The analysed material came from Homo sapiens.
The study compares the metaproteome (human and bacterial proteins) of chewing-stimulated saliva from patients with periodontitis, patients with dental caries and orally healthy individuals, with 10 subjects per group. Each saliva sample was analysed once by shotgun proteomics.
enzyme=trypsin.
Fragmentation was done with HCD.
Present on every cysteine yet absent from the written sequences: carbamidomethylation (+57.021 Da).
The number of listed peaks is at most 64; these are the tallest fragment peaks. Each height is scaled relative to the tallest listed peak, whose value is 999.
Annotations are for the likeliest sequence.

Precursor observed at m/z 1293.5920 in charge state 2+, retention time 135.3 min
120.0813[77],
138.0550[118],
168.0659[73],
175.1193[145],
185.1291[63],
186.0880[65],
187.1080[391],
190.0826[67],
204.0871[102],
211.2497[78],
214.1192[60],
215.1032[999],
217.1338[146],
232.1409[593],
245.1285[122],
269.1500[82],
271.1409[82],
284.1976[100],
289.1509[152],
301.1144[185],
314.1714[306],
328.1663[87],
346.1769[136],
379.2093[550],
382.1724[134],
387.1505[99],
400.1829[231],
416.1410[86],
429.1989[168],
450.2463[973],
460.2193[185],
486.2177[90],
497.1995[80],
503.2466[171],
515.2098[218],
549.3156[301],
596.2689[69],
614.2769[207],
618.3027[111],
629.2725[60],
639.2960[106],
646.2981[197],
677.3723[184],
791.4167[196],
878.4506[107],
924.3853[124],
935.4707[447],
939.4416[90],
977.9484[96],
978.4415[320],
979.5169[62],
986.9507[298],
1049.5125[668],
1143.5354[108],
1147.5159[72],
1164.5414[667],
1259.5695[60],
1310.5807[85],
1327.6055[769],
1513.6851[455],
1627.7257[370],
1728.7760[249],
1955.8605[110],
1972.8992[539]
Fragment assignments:
175.1193 → y1
232.1409 → y2
379.2093 → y3
450.2463 → y4
549.3156 → y5
677.3723 → y6
791.4167 → y7
878.4506 → y8
935.4707 → y9
1049.5125 → y10
1164.5414 → y11
1327.6055 → y12
1513.6851 → y13
1627.7257 → y14
1728.7760 → y15
1972.8992 → y17
986.9507 → y17++
215.1032 → b2
314.1714 → b3
429.1989 → b4
486.2177 → b5
614.2769 → b6
1259.5695 → b11
1147.5159 → y11-NH3
1310.5807 → y12-NH3
1955.8605 → y17-NH3
977.9484 → y17-H2O++
978.4415 → y17-NH3++
596.2689 → b6-H2O
187.1080 → a2
186.0880 → GQ internal
217.1338 → PF-CO internal
245.1285 → PF internal
301.1144 → DGQ internal
328.1663 → PFT-H2O internal
346.1769 → PFT internal
400.1829 → VDGQ internal
460.2193 → PFTN internal
646.2981 → PFTNW internal
120.0813 → Imm-F
Peptide matches:
- N[+0.9840]VVDGQPFTNWYDNGSNQVAFGR	confident
Mods: deamidation on N1; Order taken from the database: N1-V2, P7-F8